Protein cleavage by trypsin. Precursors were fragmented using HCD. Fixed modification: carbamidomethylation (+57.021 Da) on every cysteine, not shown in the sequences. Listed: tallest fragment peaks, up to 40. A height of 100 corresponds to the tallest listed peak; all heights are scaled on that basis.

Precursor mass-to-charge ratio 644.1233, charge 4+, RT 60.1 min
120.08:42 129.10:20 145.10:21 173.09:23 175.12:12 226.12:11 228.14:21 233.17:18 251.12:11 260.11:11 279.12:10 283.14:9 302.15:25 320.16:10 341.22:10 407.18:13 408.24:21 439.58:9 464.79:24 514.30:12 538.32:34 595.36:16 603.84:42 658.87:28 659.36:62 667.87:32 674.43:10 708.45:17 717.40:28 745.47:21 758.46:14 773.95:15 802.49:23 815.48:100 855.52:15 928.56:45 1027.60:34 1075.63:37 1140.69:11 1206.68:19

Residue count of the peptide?
The peptide has 24 residues.

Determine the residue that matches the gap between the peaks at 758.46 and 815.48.
The observed gap, 57.02, agrees with the residue mass of glycine (G), 57.02.

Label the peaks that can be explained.
175.12 [y1]; 758.46 [y7]; 815.48 [y8]; 408.24 [y8++]; 928.56 [y9]; 464.79 [y9++]; 1075.63 [y10]; 538.32 [y10++]; 1206.68 [y11]; 603.84 [y11++]; 667.87 [y12++]; 717.40 [y13++]; 773.95 [y14++]; 173.09 [b2]; 320.16 [b3]; 674.43 [b6]; 745.47 [b7]; 802.49 [b8]; 1027.60 [b10]; 514.30 [b10++]; 1140.69 [b11]; 658.87 [y12-H2O++]; 659.36 [y12-NH3++]; 302.15 [b3-H2O]; 145.10 [a2]; 226.12 [int(PQ)]; 228.14 [int(VQ)]; 251.12 [int(MF-CO)]; 260.11 [int(QM)]; 279.12 [int(MF)]; 283.14 [int(GPQ)]; 341.22 [int(QLV)]; 407.18 [int(QMF)]; 120.08 [imm. F]

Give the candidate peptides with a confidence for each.
ATFLKLAGPQLVQMFIGDGAKLVR
Confidence: 0.99
Other candidates: none

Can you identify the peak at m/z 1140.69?
The ion b11 gives the peak at m/z 1140.69; it corresponds to the first 11 residues (ATFLKLAGPQL), charge 1+.

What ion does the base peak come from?
What appears at m/z 815.48 is y8, namely the last 8 residues (GDGAKLVR), charge 1+.